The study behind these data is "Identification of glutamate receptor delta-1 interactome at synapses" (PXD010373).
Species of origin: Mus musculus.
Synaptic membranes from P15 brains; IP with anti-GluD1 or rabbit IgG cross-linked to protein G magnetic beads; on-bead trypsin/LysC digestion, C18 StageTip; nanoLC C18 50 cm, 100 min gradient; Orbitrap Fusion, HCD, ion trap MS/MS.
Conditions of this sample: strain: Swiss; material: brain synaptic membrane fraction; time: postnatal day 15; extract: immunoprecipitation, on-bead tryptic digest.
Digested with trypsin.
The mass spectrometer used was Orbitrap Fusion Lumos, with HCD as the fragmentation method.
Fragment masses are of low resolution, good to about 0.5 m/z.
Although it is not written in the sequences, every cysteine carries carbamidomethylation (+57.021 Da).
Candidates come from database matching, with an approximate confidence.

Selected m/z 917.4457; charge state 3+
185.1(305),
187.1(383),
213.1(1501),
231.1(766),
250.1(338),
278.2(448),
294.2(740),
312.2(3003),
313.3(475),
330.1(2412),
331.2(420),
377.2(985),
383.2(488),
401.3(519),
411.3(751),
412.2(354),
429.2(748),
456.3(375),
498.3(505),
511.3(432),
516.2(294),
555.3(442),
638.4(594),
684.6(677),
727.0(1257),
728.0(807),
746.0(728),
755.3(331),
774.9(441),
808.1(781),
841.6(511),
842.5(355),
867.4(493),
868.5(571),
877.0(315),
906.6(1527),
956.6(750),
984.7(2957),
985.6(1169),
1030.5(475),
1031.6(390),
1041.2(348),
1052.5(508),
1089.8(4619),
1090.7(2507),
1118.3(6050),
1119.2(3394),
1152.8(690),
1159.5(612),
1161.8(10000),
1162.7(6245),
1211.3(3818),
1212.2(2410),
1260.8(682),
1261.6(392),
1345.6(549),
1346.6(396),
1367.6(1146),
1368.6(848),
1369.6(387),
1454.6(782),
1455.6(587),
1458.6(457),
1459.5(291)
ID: ETVVSGPLGVEDISPSMSPDDKSFTR
Reliability: 0.99
Modifications: none
Chemical formula: C117H188N30O44S
Precursor error: +1.3 ppm
Bond coverage: 13 of 25
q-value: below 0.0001
Order not fixed by the main ion series: E1-T2, P7-L8, G9-V10, E11-I13, P15-M17, S18-P19, K22-R26
Interpreted peaks:
ion	m/z
y5	638.4
y6^2 +D	377.2
y7 +D	868.5
y9 +SP	1052.5
y12 +PSM	1367.6
y13 +S	1454.6
y16^2 +EDI	906.6
y18^2 +GV	984.7
y20^2 +PL	1089.8
y20^3	727.0
y21^2 +G	1118.3
y22^2 +S	1161.8
y23^2 +V	1211.3
y24^2 +V	1260.8
b2 +ET	231.1
b3 +V	330.1
b4 +V	429.2
b5 +S	516.2
b2-H2O	213.1
b3-H2O	312.2
b4-H2O	411.3
b5-H2O	498.3
b6-H2O	555.3
y12 isotope	1368.6
y13 isotope	1455.6